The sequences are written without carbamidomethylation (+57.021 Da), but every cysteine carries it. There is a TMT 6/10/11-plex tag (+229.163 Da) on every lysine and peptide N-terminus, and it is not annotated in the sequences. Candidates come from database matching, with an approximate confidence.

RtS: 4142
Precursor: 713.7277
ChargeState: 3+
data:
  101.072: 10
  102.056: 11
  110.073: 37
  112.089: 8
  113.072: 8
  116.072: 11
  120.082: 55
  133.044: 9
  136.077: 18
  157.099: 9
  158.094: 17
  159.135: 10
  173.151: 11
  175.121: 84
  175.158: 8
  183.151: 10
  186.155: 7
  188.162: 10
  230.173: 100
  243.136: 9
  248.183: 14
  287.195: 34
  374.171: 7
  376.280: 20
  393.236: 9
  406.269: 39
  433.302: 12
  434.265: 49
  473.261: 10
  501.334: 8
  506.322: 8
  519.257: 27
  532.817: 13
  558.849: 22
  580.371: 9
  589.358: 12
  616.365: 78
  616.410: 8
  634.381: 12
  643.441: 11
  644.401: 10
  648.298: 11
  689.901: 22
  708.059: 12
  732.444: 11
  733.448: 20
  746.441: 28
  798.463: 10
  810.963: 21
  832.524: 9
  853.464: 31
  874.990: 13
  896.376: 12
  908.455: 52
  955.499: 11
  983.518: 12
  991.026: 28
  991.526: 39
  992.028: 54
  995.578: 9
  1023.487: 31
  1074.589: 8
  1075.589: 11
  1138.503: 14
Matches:
1) GFPIKDDFLEQSER - 99%
Chemical formula: C91[13C]8H153N21[15N]2O29
Precursor mass error: +9.3 ppm
Bonds covered: 11 of 13
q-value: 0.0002
Order not fixed by the main ion series: P3-I4, S12-E13
Labelled peaks:
175.121	y1
519.257	y4
648.298	y5
908.455	y7
1023.487	y8
1138.503	y9
853.464	y12²⁺
287.195	b1
434.265	b2
644.401	b4
501.334	b5²⁺
558.849	b6²⁺
616.365	b7²⁺
689.901	b8²⁺
746.441	b9²⁺
810.963	b10²⁺
874.990	b11²⁺
158.094	y1-NH3
374.171	y3-NH3
406.269	a2
616.410	a4
708.059	precursor-NH3³⁺
243.136	internal LE
798.463	internal PIKDD
101.072	immonium Q
102.056	immonium E
112.089	immonium R-NH3
120.082	immonium F
230.173	cleaved tag
Likely interfering peptide: YIQVVYLHNNNISAVGQNDFCR (4+, m/z 714.12): b2 506.322, b3 634.381, b4 733.448, b5 832.524, y7 896.376

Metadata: Recorded for this sample: organism: Mus musculus; material: skin; treatment: vehicle (propylene glycol, ethanol, water); time: 1 week; fraction: 4. Proteolysis: trypsin. Tandem mass spectra were obtained on Q Exactive by means of HCD fragmentation.